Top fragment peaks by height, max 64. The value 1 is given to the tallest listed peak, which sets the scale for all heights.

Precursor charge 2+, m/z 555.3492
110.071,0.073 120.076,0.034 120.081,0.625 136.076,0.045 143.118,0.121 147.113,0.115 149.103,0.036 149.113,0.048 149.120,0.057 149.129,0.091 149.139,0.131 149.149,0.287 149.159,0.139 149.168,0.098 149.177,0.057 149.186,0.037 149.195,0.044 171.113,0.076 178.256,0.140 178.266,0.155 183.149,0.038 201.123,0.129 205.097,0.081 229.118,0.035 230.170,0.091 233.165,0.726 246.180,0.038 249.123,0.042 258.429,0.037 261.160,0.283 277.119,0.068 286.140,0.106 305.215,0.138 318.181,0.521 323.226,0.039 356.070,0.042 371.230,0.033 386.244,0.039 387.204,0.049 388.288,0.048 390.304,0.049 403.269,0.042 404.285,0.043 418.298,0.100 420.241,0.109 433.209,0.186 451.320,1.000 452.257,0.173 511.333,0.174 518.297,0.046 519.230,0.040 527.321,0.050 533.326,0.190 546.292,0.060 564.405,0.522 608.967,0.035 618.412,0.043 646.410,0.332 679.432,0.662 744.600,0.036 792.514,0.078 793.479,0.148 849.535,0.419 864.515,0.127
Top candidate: IFGLDLK[+304.2071] (highly likely, 95%)
Calculated monoisotopic mass: 1108.6817 Da
Intensity explained: 60%
Order not shown by the fragments: I1-F2
Peak labels: 120.081 is immonium F, 143.118 is internal GL-CO, 171.113 is internal GL, 201.123 is internal LD-CO, 205.097 is internal FG, 229.118 is internal LD, 233.165 is a2, 261.160 is b2, 286.140 is internal GLD, 305.215 is intact tag, 318.181 is b3, 433.209 is internal FGLD, 451.320 is y1, 518.297 is a5, 546.292 is b5, 564.405 is y2, 679.432 is y3, 792.514 is y4, 849.535 is y5

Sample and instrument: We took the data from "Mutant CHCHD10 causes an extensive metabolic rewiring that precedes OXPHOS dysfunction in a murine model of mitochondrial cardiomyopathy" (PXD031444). Origin (species): Mus musculus. Sample details: material: heart. Proteolysis was carried out with trypsin. Acquisition: HCD on Orbitrap Fusion Lumos.